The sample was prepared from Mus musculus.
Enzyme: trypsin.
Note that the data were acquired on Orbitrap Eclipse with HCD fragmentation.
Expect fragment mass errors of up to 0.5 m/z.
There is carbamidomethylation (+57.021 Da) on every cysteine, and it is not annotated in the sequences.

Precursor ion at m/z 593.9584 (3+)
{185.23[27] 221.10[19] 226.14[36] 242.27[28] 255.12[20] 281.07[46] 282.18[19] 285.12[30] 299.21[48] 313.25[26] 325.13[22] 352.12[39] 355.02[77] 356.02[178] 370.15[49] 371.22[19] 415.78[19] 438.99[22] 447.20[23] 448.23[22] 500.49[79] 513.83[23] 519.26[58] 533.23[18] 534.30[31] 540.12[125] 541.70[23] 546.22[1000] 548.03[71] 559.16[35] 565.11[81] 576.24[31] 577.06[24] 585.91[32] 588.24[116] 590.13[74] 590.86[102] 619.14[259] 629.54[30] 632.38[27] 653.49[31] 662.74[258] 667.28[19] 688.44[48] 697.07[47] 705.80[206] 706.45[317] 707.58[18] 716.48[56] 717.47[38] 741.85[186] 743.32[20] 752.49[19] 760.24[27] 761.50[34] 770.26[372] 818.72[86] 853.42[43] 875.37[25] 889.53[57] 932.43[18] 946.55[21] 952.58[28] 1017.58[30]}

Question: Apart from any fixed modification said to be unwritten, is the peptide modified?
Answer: Modifications to report: none.

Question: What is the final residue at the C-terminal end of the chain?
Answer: Arginine, i.e. R.

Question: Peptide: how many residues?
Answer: Number of residues: 19.

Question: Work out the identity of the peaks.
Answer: y4 500.49 | y5 629.54 | y6 716.48 | y7 853.42 | y12^2 619.14 | y13^2 662.74 | y14^2 705.80 | y15^2 741.85 | y16^2 770.26 | y17^2 818.72 | y17^3 546.22 | y18^3 565.11 | b3 242.27 | b4 299.21 | b5 370.15 | y17-H2O^3 540.12 | precursor-H2O^3 588.24

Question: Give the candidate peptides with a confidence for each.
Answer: SGPGASSGPGGDHSELIVR (confident, 99%)